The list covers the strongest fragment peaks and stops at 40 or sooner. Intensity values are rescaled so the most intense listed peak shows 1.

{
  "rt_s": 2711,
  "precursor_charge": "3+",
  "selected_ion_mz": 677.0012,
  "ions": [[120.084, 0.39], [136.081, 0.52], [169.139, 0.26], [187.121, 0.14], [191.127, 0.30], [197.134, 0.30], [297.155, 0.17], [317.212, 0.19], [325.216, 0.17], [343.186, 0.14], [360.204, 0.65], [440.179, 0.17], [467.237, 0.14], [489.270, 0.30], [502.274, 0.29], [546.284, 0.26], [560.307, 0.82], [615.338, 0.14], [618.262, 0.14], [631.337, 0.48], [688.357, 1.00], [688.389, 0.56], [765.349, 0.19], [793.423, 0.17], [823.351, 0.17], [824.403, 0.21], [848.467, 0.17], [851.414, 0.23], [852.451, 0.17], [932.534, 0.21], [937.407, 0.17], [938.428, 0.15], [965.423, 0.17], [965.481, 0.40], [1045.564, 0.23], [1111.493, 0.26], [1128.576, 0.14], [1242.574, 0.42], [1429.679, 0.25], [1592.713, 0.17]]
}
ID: GAIPVYWNYNYGAAGDGIK (99%)
Modified residues: none
Mass error: +3.8 ppm
Backbone bonds with an ion: 9 of 18
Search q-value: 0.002
Peak annotations: y3 317.212, y5 489.270, y6 560.307, y7 631.337, y8 688.357, y9 851.414, y10 965.481, y11 1128.576, y12 1242.574, y11-NH3 1111.493

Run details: Species in the dataset: Arabidopsis thaliana and Zea mays. Sucrose-gradient flotation centrifugation of membranes, optional free-flow electrophoresis fractionation, acetone precipitation, overnight trypsin digestion; nanoLC on C18 ChromXP trap and analytical columns (120 min) coupled to a TripleTOF 5600 plus. Enzymatic digestion was performed using trypsin. Mass spectrometer: TripleTOF 5600.